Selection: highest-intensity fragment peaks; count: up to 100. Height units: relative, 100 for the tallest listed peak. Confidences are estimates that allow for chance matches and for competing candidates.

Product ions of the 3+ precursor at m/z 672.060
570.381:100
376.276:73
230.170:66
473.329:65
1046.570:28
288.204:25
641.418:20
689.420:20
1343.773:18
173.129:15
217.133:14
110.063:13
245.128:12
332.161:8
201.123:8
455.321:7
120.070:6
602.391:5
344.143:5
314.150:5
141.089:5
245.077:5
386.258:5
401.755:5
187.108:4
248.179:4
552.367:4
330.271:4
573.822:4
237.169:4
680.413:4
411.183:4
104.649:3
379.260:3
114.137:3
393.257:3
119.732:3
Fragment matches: 173.129: internal SI-CO | 201.123: internal SI | 217.133: internal PF-CO | 230.170: whole tag | 237.169: y2++ | 245.077: internal ED | 245.128: internal PF | 314.150: internal PFS-H2O | 330.271: a1 | 332.161: internal PFS | 344.143: internal EDV | 376.276: y1 | 401.755: b5++ | 455.321: b2 | 473.329: y2 | 552.367: y3-H2O | 570.381: y3 | 602.391: b3 | 641.418: y4 | 689.420: b4 | 1046.570: b7
Peptide: K(+229.16)PFSIEDVEVAPPK(+229.16)
Confidence in the match: leaning
Competing matches: (+229.16)-KPFSIEDVEVAPPK(+229.16) (doubtful)
From protein: All-trans-retinol dehydrogenase [NAD(+)] ADH1B (ADH1B, P00325); Neutral mass: 2013.158 Da

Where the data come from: Sample origin: Homo sapiens. Sample conditions: material: secretome (cell culture supernatant). The proteins had been digested by trypsin. Data were collected on Q Exactive.